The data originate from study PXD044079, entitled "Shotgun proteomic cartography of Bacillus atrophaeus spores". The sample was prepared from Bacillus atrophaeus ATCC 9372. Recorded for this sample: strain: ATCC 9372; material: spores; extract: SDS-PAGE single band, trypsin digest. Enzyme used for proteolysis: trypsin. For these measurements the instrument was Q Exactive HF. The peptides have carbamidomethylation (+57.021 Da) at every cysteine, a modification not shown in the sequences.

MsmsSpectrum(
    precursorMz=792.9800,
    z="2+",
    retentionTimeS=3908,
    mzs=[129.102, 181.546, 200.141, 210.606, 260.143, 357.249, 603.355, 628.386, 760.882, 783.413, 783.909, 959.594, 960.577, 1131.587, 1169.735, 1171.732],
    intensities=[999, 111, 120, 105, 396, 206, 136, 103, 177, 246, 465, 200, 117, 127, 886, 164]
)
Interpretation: GVMKPIPTLYKPLK
Conf.: toss-up
Marked peaks:
ion	m/z
y3	357.249
y8	959.594
y10	1169.735
a2	129.102
a3	260.143
int PTLYK	603.355